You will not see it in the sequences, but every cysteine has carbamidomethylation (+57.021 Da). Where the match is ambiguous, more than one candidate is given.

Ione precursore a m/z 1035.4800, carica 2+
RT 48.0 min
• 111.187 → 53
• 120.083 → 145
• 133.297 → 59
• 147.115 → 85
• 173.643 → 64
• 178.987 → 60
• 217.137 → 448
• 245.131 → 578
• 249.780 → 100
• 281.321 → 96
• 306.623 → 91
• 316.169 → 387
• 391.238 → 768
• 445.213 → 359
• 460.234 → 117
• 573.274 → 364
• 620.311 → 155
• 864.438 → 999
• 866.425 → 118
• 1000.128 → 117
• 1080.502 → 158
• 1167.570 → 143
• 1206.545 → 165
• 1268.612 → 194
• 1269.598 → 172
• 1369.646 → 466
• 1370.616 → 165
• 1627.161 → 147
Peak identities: 147.115: y1 +K, 391.238: y3 +PF, 620.311: y6 +GGD, 864.438: y8 +PF, 1369.646: y13, 245.131: b2 +PF, 316.169: b3 +A, 445.213: b4 +E, 573.274: b5 +Q, 1206.545: b11, 217.137: a2, 120.083: imm. F
Call: PFAEQQTTSTDPFGGDPFK 99%
Modifications: none
Chemical formula: C93H132N22O32
Protein match: Epidermal growth factor receptor substrate 15-like 1 (EPS15L1, Q9UBC2)
Species: Homo sapiens

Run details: The sample is from Homo sapiens. How were the ions fragmented? By HCD.